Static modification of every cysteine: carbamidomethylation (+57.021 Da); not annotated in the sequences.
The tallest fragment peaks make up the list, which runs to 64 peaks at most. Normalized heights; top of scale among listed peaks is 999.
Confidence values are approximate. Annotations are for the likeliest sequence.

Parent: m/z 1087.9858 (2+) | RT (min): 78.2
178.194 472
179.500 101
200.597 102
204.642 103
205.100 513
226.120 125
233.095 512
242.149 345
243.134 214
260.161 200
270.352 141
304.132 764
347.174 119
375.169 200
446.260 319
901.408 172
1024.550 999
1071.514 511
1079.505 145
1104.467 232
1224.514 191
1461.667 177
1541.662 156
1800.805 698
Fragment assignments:
y2 +QL 260.161
y16 1800.805
b2 +TM 233.095
b3 +A 304.132
b4 +A 375.169
b10 1071.514
y2-18 242.149
y2-17 243.134
a2 205.100
a4 347.174
internal PQ 226.120
Top candidate: TMAAPQDSLRPGEEDEGMQL - probable
Formula: C88H143N25O35S2; Theoretical neutral mass: 2173.9620 Da; Intensity explained: 56%; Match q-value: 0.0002; Measured neutral mass: 2173.957 Da; Order not shown by the fragments: T1-M2, P5-R10, P11-M18, Q19-L20

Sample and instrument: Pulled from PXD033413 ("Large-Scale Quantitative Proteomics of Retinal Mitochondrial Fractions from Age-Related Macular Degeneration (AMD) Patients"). Organism: Homo sapiens. Conditions of this sample: material: retinal pigment epithelium, organelle-enriched fraction; clinical group: early AMD (Minnesota Grading System stage 2). The proteins underwent trypsin digestion. The data come from Orbitrap Fusion Lumos.